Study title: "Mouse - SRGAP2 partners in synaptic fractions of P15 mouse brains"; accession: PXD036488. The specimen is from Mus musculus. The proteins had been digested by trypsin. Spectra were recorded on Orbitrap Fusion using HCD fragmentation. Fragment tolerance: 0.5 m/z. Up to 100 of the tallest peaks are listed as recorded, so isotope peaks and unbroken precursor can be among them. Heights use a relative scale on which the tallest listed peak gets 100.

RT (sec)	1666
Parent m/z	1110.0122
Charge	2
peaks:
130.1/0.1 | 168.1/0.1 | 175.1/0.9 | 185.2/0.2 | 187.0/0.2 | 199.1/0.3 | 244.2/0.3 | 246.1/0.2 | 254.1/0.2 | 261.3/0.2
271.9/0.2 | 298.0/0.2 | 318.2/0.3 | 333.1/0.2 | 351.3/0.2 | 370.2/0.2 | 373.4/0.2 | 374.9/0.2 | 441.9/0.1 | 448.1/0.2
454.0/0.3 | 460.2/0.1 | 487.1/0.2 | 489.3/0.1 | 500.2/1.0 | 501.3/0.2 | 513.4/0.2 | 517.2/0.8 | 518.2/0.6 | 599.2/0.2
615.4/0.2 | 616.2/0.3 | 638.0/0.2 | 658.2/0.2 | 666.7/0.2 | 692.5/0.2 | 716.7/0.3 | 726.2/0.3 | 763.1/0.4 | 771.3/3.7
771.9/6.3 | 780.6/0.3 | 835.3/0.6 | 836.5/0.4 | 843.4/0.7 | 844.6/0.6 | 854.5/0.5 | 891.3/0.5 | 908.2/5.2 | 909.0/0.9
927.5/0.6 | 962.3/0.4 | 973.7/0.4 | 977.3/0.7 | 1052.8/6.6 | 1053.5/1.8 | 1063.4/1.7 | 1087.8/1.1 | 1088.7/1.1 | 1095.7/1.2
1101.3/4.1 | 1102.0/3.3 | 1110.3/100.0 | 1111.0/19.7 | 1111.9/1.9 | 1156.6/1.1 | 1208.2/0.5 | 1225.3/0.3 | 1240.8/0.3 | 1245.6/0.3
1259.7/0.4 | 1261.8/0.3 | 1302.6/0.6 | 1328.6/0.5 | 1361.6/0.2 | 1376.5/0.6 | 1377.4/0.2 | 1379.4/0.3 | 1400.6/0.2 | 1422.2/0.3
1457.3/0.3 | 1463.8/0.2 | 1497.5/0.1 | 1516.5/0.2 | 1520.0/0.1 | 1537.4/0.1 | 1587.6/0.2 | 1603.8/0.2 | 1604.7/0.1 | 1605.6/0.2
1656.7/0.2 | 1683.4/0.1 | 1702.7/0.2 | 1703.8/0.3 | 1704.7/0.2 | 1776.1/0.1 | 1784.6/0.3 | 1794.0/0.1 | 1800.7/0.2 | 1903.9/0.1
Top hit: DSSDSADGRATPSENLVPSSAR (99%)
Theoretical neutral mass: 2218.0098 Da
Mass error: +0.0 ppm
Matched intensity: 16%
Source protein: Cleavage and polyadenylation specificity factor subunit 7 (Cpsf7, Q8BTV2)
Residues: 193-214
Organism: Mus musculus
Residues whose order the peaks leave open: S2-D4, S5-D7, G8-R9, P12-E14, N15-L16, P18-S19
Ion assignments: 175.1 (y1) | 246.1 (y2) | 333.1 (y3) | 500.2 (y5-NH3) | 501.3 (y5-NH3 13C) | 517.2 (y5) | 599.2 (y6-NH3) | 616.2 (y6) | 771.3 (y15^2) | 843.4 (y8) | 891.3 (b9) | 908.2 (y18^2) | 962.3 (b10) | 1052.8 (y21^2) | 1063.4 (b11) | 1101.3 (parent-H2O^2) | 1156.6 (y11) | 1328.6 (y13) | 1376.5 (b14) | 1377.4 (b14 13C) | 1603.8 (b16) | 1604.7 (b16 13C) | 1702.7 (b17) | 1703.8 (b17 13C)